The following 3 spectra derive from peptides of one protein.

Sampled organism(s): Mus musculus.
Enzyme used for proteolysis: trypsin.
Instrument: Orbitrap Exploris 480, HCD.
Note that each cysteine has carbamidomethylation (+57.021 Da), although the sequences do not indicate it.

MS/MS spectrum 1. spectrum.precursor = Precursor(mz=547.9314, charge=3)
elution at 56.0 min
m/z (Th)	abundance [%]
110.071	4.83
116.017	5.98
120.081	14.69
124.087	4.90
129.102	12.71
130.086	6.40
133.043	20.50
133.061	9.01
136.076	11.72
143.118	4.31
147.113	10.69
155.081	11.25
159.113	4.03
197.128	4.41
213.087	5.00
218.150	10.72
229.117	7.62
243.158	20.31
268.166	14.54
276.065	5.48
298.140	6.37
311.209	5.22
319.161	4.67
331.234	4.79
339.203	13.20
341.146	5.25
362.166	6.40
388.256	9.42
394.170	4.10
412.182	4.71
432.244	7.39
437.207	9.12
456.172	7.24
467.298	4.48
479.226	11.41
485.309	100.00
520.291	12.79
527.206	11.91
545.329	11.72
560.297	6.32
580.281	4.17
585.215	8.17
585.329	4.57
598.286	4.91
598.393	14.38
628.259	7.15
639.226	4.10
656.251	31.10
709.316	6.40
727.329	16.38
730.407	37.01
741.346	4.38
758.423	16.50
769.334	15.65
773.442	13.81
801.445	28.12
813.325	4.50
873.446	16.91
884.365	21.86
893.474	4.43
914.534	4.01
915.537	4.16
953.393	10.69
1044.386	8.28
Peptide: APDQDEIDCLPGLAK [near certain]
Ion assignments:
y1-H2O 129.102
y1-NH3 130.086
imm(C(cam)) 133.043
y1 147.113
internal PG 155.081
internal PD 213.087
y2 218.150
internal ID 229.117
y5^2 243.158
internal LPG 268.166
internal DC 276.065
y3 331.234
internal PGLA 339.203
internal PDQ 341.146
y4 388.256
b4-H2O 394.170
b4 412.182
internal PDQD 456.172
y5 485.309
b5 527.206
internal PDQDE 585.215
y6 598.393
a6 628.259
b6-NH3 639.226
b6 656.251
a7 741.346
y7 758.423
b7 769.334
y8 873.446
b8 884.365
b9 1044.386

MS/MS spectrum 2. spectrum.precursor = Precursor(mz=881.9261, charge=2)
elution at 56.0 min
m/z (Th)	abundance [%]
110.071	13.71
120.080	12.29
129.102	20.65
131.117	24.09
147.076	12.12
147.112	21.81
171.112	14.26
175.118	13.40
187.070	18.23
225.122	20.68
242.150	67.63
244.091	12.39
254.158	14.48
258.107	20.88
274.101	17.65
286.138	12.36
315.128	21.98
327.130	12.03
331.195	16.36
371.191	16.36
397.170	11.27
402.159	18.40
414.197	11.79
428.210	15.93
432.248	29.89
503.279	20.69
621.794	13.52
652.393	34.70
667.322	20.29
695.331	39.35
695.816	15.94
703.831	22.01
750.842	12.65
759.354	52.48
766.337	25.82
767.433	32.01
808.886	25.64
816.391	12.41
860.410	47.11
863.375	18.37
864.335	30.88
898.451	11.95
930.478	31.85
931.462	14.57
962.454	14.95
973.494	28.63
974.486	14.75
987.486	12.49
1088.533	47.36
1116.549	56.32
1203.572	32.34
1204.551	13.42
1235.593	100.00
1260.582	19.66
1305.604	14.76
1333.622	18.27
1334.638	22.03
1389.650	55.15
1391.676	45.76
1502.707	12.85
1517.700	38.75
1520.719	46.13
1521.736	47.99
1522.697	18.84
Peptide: RPWLVDYGESGEQVAG [near certain]
Ion assignments:
y2 147.076
b2 254.158
internal GES 274.101
internal GEQ 315.128
internal SGEQ 402.159
internal GEQV 414.197
internal EQVA 428.210
b11-H2O^2 621.794
b5 652.393
b12^2 695.331
b13-NH3^2 750.842
b13^2 759.354
b6 767.433
b14^2 808.886
b7 930.478
b8 987.486
b9 1116.549
b10 1203.572
b11 1260.582
y13-H2O 1305.604
b12 1389.650
b13 1517.700

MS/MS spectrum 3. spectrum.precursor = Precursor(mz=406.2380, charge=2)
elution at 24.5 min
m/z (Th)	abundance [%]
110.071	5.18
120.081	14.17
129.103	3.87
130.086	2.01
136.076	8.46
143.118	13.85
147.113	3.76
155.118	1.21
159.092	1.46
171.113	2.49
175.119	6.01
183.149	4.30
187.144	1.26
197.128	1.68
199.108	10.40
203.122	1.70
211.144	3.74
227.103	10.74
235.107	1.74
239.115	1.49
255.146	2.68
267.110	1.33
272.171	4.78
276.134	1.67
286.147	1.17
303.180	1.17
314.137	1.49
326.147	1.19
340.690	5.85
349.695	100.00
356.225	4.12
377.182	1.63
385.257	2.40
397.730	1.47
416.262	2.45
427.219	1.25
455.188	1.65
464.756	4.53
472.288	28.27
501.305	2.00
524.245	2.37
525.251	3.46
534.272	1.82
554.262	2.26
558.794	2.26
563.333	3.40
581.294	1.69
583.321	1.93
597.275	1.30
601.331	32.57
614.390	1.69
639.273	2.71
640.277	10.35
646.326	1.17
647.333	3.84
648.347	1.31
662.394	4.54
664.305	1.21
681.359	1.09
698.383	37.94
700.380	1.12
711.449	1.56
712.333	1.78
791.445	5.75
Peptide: IPESLPR [near certain]
Ion assignments:
y1 175.119
a2 183.149
internal PE-CO 199.108
b2 211.144
internal PE 227.103
y2-NH3 255.146
y2 272.171
internal PES 314.137
y6-H2O^2 340.690
y6^2 349.695
y3 385.257
b4 427.219
y4 472.288
y5-H2O 583.321
y5 601.331
y6-NH3 681.359
y6 698.383

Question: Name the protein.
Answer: Lysosomal protective protein (Ctsa, P16675).

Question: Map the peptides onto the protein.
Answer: APDQDEIDCLPGLAK (24-38), IPESLPR (346-352), RPWLVDYGESGEQVAG (418-433).

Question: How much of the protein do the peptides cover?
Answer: Coverage: 38 of 474 residues, 8%.